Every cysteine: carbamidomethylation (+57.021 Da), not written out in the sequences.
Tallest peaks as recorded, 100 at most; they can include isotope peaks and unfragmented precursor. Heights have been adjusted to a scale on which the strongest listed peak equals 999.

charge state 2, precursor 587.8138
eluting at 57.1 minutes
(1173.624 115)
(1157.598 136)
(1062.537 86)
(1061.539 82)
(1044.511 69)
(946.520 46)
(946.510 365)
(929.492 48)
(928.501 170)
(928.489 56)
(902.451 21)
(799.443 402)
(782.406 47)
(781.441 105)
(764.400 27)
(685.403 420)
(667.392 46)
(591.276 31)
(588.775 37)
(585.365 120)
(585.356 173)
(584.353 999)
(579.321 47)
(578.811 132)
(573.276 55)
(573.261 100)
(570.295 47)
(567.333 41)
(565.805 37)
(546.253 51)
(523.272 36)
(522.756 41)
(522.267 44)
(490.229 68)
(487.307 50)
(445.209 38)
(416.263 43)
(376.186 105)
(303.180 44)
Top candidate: IDFNTPALQR
Chance of being right: 99%
Molecular formula: C52H83N15O16 | Share of listed intensity explained: 80%
Annotation:
y2: 303.180
b3: 376.186
y3: 416.263
y4: 487.307
b4: 490.229
y9-H2O++: 522.267
y9-NH3++: 522.756
y5-NH3: 567.333
b5-H2O: 573.261
precursor-H2O++: 578.811
y5: 584.353
y5 iso1: 585.356
b5: 591.276
y6-H2O: 667.392
y6: 685.403
y7-H2O: 781.441
y7-NH3: 782.406
y7: 799.443
y8-H2O: 928.501
y8: 946.510
y9-NH3: 1044.511
y9: 1061.539
y9 iso1: 1062.537

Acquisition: Proteins were digested with trypsin. Instrument for these spectra: timsTOF HT.